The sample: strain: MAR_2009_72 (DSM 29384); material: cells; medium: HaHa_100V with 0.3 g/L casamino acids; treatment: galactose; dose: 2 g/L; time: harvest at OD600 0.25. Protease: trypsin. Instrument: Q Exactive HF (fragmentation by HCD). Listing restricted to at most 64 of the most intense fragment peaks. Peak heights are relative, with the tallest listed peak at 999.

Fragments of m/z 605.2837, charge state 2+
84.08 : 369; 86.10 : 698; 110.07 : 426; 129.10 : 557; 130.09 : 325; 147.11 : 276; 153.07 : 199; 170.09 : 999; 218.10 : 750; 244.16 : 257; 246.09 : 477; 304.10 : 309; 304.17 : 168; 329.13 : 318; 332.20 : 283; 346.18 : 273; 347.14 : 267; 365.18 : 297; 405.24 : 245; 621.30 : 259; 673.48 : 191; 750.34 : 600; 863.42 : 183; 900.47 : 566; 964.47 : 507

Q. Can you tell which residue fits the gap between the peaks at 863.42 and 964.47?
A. The spacing comes out at 101.05. That corresponds to threonine (T), residue mass 101.05.

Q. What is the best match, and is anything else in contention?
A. NMTIEQQAM[+15.9949]K (high, 99%)

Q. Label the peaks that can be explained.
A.
84.08	imm K-NH3
86.10	imm L/I
129.10	y1-H2O
130.09	y1-NH3
147.11	y1
218.10	a2
246.09	b2
329.13	b3-H2O
347.14	b3
365.18	y3
621.30	y5
750.34	y6
863.42	y7
900.47	y8-CH4SO
964.47	y8

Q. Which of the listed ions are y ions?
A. y1, y3, y5, y6, y7 and y8.

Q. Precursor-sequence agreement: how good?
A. Theoretical m/z 605.2837; mass error -0.1 ppm.

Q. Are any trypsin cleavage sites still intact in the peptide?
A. Zero missed sites.